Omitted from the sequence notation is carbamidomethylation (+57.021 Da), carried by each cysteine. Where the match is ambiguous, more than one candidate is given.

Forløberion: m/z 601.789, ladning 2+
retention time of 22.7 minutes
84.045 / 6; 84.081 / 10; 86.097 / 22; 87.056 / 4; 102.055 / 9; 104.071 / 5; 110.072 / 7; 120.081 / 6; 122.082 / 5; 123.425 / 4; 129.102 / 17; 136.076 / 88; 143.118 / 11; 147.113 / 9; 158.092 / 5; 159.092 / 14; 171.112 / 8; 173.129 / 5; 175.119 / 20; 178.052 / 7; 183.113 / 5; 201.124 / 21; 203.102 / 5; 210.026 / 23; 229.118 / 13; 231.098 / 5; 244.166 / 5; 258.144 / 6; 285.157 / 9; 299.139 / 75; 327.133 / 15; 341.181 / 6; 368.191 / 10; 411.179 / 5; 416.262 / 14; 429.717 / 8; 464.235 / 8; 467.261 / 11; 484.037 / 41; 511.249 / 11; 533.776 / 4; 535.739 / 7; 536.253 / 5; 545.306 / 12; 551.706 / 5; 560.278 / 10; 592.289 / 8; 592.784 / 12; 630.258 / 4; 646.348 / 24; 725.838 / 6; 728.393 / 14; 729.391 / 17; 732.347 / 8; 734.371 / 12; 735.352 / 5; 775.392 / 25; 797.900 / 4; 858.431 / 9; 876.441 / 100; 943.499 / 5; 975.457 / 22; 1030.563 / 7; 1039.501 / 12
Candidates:
  YYTETEGALR [0.99]
Modifications: none
Molecular formula: C53H79N13O19
Calculated monoisotopic mass: 1201.5615 Da
Neutral mass: 1201.563 Da
Peak labels: 84.045: immonium E-H2O | 86.097: immonium L/I | 102.055: immonium E | 136.076: immonium Y | 158.092: y1-NH3 | 175.119: y1 | 203.102: internal-TE-CO | 231.098: internal-TE | 299.139: a2 | 327.133: b2 | 416.262: y4 | 429.717: y8-H2O++ | 511.249: y9-H2O++ | 545.306: y5 | 592.784: precursor-H2O++ | 646.348: y6 | 775.392: y7 | 858.431: y8-H2O | 876.441: y8 | 1039.501: y9

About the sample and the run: The sample was digested using trypsin. Data were collected on Q Exactive Plus.